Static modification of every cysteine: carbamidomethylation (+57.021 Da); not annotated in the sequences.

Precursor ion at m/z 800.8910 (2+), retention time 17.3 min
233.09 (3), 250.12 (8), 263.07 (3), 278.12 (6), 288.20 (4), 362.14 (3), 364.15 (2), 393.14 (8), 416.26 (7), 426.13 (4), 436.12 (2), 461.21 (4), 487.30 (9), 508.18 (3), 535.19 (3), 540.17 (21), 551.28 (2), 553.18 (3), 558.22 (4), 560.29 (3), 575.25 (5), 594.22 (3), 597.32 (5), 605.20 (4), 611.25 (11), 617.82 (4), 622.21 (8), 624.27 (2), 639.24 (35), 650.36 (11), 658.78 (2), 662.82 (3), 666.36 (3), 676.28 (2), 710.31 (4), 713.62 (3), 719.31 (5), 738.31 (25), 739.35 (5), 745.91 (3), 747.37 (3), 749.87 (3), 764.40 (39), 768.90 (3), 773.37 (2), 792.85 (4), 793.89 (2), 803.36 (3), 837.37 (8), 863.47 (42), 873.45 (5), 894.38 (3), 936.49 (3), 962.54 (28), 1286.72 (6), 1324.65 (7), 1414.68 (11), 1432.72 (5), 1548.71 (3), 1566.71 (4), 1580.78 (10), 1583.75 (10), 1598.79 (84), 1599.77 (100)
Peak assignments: [(288.20, "y2 +LR"), (416.26, "y3 +Q"), (487.30, "y4 +A"), (650.36, "y5 +Y"), (764.40, "y6 +N"), (863.47, "y7 +V"), (962.54, "y8 +V"), (278.12, "b2 +NY"), (393.14, "b3 +D"), (540.17, "b4 +M(+15.99)"), (639.24, "b5 +V"), (738.31, "b6 +V"), (837.37, "b7 +V"), (747.37, "y6-NH3"), (575.25, "b5-CH4SO"), (622.21, "b5-NH3"), (250.12, "a2"), (611.25, "a5"), (710.31, "a6"), (362.14, "int. DM(+15.99)V"), (426.13, "int. YDM(+15.99)"), (461.21, "int. DM(+15.99)VV")]
Likeliest peptide: NYDM(+15.99)VVVNYAQLR
Reliability: very strong
Could also be: none
Mods: oxidation on M4; Chemical formula: C70H109N19O22S; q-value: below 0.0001; Protein match: Non-specific serine/threonine protein kinase (Amuc_1769, B2UMN1); Position in protein: 803-815; Order not shown by the fragments: N1-Y2, L12-R13

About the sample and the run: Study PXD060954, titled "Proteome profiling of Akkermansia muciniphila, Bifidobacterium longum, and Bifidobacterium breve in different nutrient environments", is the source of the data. Material from Akkermansia muciniphila ATCC BAA-835 was analysed. Enzymatic digestion was performed using trypsin. Tandem mass spectra were obtained on timsTOF Pro.